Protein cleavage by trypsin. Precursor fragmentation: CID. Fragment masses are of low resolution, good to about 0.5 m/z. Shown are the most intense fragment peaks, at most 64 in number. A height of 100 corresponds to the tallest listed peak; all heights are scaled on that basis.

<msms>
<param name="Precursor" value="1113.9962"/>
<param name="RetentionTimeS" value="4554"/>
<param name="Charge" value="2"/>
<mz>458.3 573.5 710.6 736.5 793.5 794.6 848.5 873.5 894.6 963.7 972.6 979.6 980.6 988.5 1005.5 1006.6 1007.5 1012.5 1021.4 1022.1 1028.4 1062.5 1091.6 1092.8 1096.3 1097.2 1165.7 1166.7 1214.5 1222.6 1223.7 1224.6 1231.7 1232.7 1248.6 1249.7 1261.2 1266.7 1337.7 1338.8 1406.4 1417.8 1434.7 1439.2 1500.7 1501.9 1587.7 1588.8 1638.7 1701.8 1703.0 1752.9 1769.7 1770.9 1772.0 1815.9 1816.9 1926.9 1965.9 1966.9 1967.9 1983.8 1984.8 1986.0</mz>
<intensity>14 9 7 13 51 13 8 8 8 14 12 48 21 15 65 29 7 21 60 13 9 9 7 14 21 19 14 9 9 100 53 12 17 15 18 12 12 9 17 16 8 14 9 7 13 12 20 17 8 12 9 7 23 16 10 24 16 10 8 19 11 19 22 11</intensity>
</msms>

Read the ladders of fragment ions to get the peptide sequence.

The precursor's neutral mass is 2225.978 Da, given m/z 1113.9962 and charge 2+.

y ions, from the C-terminus, starting at water plus a proton (19.018):
y(n) 458.3: +439.3 = a stretch that the mass alone does not identify
y(n) 573.5: +115.2 = D
y(n) 736.5: +163.0 = Y
y(n) 793.5: +57.0 = G
y(n) 979.6: +186.1 = W
y(n) 1165.7: +186.1 = W
y(n) 1222.6: +56.9 = G
y(n) 1337.7: +115.1 = D
y(n) 1500.7: +163.0 = Y
y(n) 1587.7: +87.0 = S
y(n) 1701.8: +114.1 = N
y(n) 1815.9: +114.1 = N
The last y ion falls 411.1 short of MH+, which corresponds to a stretch that the mass alone does not identify

Here is the b series, read from the N-terminus and starting from a proton (1.007):
b(n) 1005.5: +1004.5 = a stretch that the mass alone does not identify
b(n) 1062.5: +57.0 = G
b(n) 1248.6: +186.1 = W
b(n) 1434.7: +186.1 = W
b(n) 1769.7: +335.0 = a stretch that the mass alone does not identify
b(n) 1983.8: +214.1 = perhaps D + V, or L/I + T (order unknown)
Subtract the last b ion from the whole peptide (MH+, less water): 225.2 = perhaps K/Q + P (order unknown)

Partial sequence: {411.1}NNSYDGWWGYD{214.1}{225.2}.

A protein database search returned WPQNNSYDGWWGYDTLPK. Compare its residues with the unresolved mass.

Gap 411.1 -> WPQ (411.191)
Gap 214.1 -> TL (214.132)
Gap 225.2 -> PK (225.148)
The whole peptide comes to 2225.981 Da, against 2225.978 measured.

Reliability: 99%
Ion assignments:
458.3,y4
573.5,y5
736.5,y6
793.5,y7
873.5,b7-NH3
972.6,y16++
979.6,y8
980.6,y8 isotope
988.5,b8-NH3
1005.5,b8
1006.6,b8 isotope
1021.4,y17++
1062.5,b9
1165.7,y9
1166.7,y9 isotope
1222.6,y10
1223.7,y10 isotope
1248.6,b10
1249.7,b10 isotope
1337.7,y11
1338.8,y11 isotope
1434.7,b11
1500.7,y12
1501.9,y12 isotope
1587.7,y13
1588.8,y13 isotope
1701.8,y14
1703.0,y14 isotope
1752.9,b14-NH3
1769.7,b14
1770.9,b14 isotope
1815.9,y15
1816.9,y15 isotope
1926.9,y16-NH3
1965.9,b16-H2O
1966.9,b16-NH3
1967.9,b16-NH3 isotope
1983.8,b16
1984.8,b16 isotope